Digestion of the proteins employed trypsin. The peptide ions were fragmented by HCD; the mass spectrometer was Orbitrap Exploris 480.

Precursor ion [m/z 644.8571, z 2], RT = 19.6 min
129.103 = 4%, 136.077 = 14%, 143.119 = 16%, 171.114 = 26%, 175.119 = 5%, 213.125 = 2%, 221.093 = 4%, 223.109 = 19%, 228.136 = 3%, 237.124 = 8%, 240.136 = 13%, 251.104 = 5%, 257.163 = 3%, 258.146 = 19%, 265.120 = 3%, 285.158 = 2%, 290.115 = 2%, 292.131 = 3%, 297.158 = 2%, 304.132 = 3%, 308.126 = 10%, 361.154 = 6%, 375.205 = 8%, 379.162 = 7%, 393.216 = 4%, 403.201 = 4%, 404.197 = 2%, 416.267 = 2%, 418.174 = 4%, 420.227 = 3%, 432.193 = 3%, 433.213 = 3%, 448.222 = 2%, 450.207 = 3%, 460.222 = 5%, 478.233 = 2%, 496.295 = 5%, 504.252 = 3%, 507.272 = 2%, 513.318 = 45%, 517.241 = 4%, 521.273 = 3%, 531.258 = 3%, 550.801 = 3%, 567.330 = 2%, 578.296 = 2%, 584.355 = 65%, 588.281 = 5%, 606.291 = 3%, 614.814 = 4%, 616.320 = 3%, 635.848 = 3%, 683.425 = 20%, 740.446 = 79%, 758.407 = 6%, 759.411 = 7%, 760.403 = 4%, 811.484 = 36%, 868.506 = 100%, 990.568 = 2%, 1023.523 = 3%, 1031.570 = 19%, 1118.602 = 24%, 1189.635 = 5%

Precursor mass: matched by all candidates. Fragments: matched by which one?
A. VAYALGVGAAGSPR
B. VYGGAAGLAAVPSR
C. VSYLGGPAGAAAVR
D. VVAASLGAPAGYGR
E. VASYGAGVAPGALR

Chosen: E (VASYGAGVAPGALR). Count of matched b and y ions: 4 for A, 4 for B, 3 for C, 2 for D and 15 for E.

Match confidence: very high
Annotated peaks:
175.119	y1 +R
416.267	y4 +GAL
513.318	y5 +P
584.355	y6 +A
683.425	y7 +V
740.446	y8 +G
811.484	y9 +A
868.506	y10 +G
1031.570	y11 +Y
1118.602	y12 +S
1189.635	y13 +A
171.114	b2 +VA
258.146	b3 +S
478.233	b5 +YG
606.291	b7 +AG
496.295	y5-NH3
567.330	y6-NH3
550.801	y12-H2O 2+
240.136	b3-H2O
403.201	b4-H2O
460.222	b5-H2O
531.258	b6-H2O
588.281	b7-H2O
143.119	a2
578.296	a7
635.848	prec-H2O 2+
221.093	internal YG
223.109	internal SY-CO
228.136	internal AGV
251.104	internal SY
285.158	internal GAGV
290.115	internal SYG-H2O
292.131	internal YGA
297.158	internal APGA
308.126	internal SYG
379.162	internal ASYG
136.077	imm Y